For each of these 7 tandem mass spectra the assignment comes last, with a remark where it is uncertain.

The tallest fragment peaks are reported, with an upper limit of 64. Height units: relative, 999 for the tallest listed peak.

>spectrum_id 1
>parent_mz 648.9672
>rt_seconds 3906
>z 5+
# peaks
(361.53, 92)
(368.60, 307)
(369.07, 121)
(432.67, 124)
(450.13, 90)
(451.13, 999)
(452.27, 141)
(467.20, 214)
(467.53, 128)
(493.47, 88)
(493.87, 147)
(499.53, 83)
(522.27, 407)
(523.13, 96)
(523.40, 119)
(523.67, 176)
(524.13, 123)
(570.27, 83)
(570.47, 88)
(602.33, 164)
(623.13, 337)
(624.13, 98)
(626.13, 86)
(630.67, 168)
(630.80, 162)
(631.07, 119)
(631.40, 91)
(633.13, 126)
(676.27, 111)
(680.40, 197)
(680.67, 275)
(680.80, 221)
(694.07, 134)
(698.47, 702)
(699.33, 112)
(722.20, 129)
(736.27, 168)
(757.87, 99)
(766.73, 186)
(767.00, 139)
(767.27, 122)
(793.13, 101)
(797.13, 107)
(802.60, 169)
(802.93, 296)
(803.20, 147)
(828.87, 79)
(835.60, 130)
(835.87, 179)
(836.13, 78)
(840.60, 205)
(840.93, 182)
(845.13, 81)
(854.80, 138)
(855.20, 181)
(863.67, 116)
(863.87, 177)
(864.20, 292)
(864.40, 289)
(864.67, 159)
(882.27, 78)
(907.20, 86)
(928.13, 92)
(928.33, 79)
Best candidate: (+304.21)-NGFIQS(-18.01)LK(+304.21)DDPSQSANLLAEAK(+304.21)
Confidence: very low, 15%
Runners-up: (+304.21)-NGFIQSLK(+304.21)DDPSQS(-18.01)ANLLAEAK(+304.21) (very low, 10%); (+304.21)-NGFIQSLK(+304.21)DDPS(-18.01)QSANLLAEAK(+304.21) (very low, 10%); something else (moderate, 65%)
Too few site-determining ions to place the modification firmly.
Precursor neutral mass: 3239.800 Da
Identified fragments for the leading candidate: [(368.60, "b_4²⁺"), (451.13, "y_1"), (452.27, "y_1 isotope"), (522.27, "y_2"), (523.13, "y_2 isotope"), (623.13, "b_3"), (624.13, "b_3 isotope"), (722.20, "y_4"), (736.27, "b_4"), (766.73, "y_12²⁺"), (864.40, "b_5"), (882.27, "y_14²⁺")]

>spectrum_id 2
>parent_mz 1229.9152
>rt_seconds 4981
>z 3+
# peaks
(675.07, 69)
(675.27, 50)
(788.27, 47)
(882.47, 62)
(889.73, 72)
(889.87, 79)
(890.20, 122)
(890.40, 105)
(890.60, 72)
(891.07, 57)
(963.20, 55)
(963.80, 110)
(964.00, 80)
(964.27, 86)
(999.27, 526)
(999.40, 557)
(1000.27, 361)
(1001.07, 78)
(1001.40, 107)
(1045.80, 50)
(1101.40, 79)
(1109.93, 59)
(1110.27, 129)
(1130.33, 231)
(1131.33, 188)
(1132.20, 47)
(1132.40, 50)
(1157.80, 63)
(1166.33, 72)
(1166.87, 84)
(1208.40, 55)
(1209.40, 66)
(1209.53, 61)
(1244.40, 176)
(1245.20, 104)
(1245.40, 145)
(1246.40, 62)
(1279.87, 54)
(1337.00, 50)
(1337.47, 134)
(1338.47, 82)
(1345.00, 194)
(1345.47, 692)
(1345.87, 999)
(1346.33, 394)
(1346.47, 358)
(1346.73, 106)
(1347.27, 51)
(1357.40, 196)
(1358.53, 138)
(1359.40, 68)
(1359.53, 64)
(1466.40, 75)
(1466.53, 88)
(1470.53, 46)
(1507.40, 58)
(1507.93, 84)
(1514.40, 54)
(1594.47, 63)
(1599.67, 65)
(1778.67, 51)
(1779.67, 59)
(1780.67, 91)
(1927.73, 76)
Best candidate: (+304.21)-ADNNFNK(+100.02)EQQNAFYEILNMPNLNEEQR
Confidence: low, 40%
Runners-up: something else (low, 60%)
Precursor neutral mass: 3686.724 Da
Identified fragments: [(675.07, "y_5"), (788.27, "y_6"), (890.20, "b_12²⁺"), (963.80, "b_13²⁺"), (999.40, "y_8"), (1000.27, "y_8 isotope"), (1130.33, "y_9"), (1131.33, "y_9 isotope"), (1166.87, "y_19-H2O²⁺"), (1208.40, "b_7"), (1244.40, "y_10"), (1245.20, "y_10 isotope"), (1337.47, "b_8"), (1338.47, "b_8 isotope"), (1345.47, "b_19²⁺"), (1345.87, "y_21-H2O²⁺ or y_21-NH3²⁺"), (1357.40, "y_11"), (1358.53, "y_11 isotope"), (1470.53, "y_12"), (1507.40, "b_22²⁺"), (1599.67, "y_13"), (1778.67, "b_12"), (1779.67, "b_12 isotope")]

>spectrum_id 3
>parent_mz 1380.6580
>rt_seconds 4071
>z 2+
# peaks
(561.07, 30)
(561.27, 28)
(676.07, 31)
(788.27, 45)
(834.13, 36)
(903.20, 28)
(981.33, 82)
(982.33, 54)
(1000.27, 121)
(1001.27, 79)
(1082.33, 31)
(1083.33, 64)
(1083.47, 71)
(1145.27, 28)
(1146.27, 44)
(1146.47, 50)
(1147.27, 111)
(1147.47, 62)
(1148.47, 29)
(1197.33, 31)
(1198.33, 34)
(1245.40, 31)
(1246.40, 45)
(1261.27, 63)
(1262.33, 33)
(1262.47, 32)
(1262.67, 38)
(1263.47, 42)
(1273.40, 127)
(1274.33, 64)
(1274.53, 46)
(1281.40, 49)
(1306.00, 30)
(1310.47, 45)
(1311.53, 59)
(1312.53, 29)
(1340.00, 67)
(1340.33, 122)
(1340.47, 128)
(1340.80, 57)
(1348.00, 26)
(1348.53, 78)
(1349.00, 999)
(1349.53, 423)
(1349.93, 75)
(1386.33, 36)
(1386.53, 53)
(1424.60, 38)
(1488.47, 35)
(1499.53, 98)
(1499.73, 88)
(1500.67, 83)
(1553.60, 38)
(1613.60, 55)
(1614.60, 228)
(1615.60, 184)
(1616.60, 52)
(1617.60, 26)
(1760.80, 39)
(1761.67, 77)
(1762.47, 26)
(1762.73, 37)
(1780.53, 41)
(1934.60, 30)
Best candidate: (+304.21)-DQQSAFYEILNM(+15.99)PN(+0.98)LNEEQR
Confidence: moderate, 70%
Runners-up: (+304.21)-DQQSAFYEILNM(+15.99)PNLN(+0.98)EEQR (very low, 20%)
Too few site-determining ions to place the modification firmly.
Taxon: Staphylococcus aureus; Precursor neutral mass: 2759.301 Da
Identified fragments for the leading candidate: [(561.07, "y_4"), (676.07, "b_3"), (788.27, "y_6"), (834.13, "b_5"), (903.20, "y_7"), (981.33, "b_6"), (1000.27, "y_8"), (1001.27, "y_8 isotope"), (1147.27, "y_9"), (1245.40, "a_8"), (1261.27, "y_10"), (1262.33, "y_10 isotope"), (1273.40, "b_8"), (1274.33, "b_8 isotope"), (1386.53, "b_9"), (1499.53, "b_10"), (1613.60, "b_11"), (1760.80, "b_12"), (1761.67, "y_14-H2O"), (1762.47, "y_14-H2O isotope")]

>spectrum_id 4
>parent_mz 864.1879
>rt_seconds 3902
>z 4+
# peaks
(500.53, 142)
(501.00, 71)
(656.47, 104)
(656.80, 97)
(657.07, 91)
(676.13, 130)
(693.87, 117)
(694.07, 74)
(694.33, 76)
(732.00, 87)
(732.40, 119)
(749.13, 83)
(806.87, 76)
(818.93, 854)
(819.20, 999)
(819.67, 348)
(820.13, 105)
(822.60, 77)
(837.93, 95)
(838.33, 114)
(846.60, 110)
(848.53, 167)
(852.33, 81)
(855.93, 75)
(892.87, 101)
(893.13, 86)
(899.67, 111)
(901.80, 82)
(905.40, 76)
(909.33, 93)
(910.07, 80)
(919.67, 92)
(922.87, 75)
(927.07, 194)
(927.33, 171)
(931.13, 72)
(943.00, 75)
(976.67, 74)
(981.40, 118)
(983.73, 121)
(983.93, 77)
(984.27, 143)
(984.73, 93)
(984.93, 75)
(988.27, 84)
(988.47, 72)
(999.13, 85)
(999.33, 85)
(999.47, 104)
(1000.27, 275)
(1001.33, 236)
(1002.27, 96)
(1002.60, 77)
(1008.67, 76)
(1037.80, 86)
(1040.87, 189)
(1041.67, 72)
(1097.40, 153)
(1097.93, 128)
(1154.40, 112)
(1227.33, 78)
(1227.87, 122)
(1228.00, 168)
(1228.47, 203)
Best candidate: (+304.21)-FNK(+304.21)DQQSAFYEILNM(+15.99)PNLN(+0.98)EEQR
Confidence: very low, 35%
Runners-up: (+304.21)-FNK(+304.21)DQQSAFYEILNM(+15.99)PNLNEEQ(+0.98)R (very low, 35%); (+304.21)-FNK(+304.21)DQQSAFYEILN(+0.98)M(+15.99)PNLNEEQR (very low, 5%); (+304.21)-FNK(+304.21)DQQSAFYEILNM(+15.99)PN(+0.98)LNEEQR (very low, 5%); something else (very low, 20%)
Too few site-determining ions to place the modification firmly.
Taxon: Staphylococcus aureus; Precursor neutral mass: 3452.722 Da
Identified fragments for the leading candidate: [(501.00, "y_8²⁺"), (676.13, "y_5"), (837.93, "b_9²⁺"), (919.67, "b_10²⁺"), (984.27, "b_11²⁺"), (999.47, "y_16²⁺"), (1040.87, "b_12²⁺"), (1097.40, "b_13²⁺"), (1154.40, "b_14²⁺"), (1227.87, "b_15²⁺"), (1228.47, "y_20²⁺")]

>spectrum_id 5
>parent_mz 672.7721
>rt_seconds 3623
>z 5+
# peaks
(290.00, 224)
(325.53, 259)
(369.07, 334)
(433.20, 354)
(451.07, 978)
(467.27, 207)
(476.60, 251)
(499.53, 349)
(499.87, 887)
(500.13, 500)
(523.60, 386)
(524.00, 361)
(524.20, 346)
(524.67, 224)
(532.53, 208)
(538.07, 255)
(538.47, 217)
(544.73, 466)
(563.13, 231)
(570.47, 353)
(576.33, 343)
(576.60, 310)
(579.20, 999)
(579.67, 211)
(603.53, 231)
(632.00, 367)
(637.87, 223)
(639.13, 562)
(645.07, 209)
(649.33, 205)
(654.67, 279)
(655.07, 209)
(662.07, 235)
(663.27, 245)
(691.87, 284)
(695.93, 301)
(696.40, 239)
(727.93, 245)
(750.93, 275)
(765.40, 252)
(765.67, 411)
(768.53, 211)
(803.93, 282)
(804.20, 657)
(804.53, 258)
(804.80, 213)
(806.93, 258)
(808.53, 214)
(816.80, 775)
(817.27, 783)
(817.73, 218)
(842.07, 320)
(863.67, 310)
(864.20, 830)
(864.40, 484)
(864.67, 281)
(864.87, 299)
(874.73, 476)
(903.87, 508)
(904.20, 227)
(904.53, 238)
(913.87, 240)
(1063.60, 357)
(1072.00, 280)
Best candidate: (+304.21)-N(+0.98)GFIQSLK(+304.21)DDPSQSANVLGEAQK(+304.21)
Confidence: moderate, 75%
Runners-up: (+304.21)-NGFIQSLK(+304.21)DDPSQSAN(+0.98)VLGEAQK(+304.21) (very low, 5%); something else (very low, 20%)
Too few site-determining ions to place the modification firmly.
Taxon: Staphylococcus aureus; Precursor neutral mass: 3358.824 Da
Identified fragments for the leading candidate: [(579.20, "y_2"), (768.53, "y_12²⁺"), (806.93, "b_9²⁺"), (817.27, "y_13²⁺"), (864.40, "b_10²⁺"), (874.73, "y_14²⁺"), (904.20, "b_11-H2O²⁺")]

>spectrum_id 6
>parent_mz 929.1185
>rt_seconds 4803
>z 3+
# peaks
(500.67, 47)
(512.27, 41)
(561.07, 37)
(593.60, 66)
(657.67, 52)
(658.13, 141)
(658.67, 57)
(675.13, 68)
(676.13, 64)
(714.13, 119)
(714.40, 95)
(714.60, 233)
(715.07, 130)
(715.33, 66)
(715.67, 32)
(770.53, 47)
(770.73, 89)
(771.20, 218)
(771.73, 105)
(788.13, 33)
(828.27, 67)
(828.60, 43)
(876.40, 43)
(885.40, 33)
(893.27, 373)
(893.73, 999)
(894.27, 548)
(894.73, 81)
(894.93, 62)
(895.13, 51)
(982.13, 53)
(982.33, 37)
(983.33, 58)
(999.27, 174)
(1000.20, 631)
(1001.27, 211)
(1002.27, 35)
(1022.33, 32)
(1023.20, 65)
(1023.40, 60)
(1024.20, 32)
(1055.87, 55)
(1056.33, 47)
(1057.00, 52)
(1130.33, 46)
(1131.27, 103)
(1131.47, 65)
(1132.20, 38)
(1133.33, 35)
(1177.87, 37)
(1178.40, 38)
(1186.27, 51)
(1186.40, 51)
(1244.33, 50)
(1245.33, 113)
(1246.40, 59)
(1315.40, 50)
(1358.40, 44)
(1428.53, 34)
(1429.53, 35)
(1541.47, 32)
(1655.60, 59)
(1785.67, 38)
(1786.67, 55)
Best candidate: (+304.21)-EQQN(+0.98)AFYEILNMPNLNEEQR
Confidence: low, 50%
Runners-up: (+304.21)-EQ(+0.98)QNAFYEILNMPNLNEEQR (very low, 25%); (+304.21)-EQQ(+0.98)NAFYEILNMPNLNEEQR (very low, 20%)
Too few site-determining ions to place the modification firmly.
Taxon: Staphylococcus aureus; Precursor neutral mass: 2784.334 Da
Identified fragments for the leading candidate: [(561.07, "y_4"), (658.13, "y_5-NH3 or b_8²⁺"), (675.13, "y_5"), (714.60, "b_9²⁺"), (771.73, "b_10²⁺"), (828.27, "b_11²⁺"), (876.40, "b_5"), (893.73, "b_12²⁺"), (999.27, "y_8"), (1023.20, "b_6"), (1055.87, "b_15²⁺"), (1130.33, "y_9"), (1186.27, "b_7"), (1244.33, "y_10"), (1315.40, "b_8"), (1428.53, "b_9"), (1429.53, "b_9 isotope"), (1541.47, "b_10"), (1655.60, "b_11"), (1786.67, "b_12")]

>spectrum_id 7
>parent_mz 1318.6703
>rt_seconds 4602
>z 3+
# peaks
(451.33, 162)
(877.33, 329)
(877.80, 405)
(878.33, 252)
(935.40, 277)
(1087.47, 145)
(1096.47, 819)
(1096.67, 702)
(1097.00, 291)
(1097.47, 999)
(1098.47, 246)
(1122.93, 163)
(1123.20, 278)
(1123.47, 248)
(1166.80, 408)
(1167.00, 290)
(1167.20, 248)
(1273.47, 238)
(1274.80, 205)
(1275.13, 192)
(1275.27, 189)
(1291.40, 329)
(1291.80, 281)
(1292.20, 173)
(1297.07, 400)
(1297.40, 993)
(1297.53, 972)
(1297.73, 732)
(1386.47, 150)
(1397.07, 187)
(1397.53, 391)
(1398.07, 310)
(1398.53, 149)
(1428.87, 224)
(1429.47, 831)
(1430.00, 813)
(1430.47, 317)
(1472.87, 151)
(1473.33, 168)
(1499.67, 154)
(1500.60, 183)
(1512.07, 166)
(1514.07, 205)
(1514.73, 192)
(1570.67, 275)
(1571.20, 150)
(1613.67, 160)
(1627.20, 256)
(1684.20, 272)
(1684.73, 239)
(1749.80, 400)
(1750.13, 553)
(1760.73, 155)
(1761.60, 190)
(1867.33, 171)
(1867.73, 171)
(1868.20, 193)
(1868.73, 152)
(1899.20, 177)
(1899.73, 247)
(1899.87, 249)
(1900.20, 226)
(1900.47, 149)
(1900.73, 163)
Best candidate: no reliable match
Precursor neutral mass: 3952.989 Da

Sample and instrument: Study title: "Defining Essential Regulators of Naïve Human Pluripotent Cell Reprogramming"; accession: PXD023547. The sample is from Homo sapiens. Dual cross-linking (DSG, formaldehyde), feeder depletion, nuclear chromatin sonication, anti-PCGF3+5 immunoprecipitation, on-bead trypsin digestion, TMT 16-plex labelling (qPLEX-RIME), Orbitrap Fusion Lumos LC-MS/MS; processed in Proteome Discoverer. Experimental condition: material: pluripotent stem cell chromatin; extract: anti-PCGF3+5 chromatin immunoprecipitation (RIME). For digestion, trypsin was used. Instrument: Orbitrap Fusion Lumos, CID. Low-resolution MS/MS; allow 0.5 m/z on fragment masses.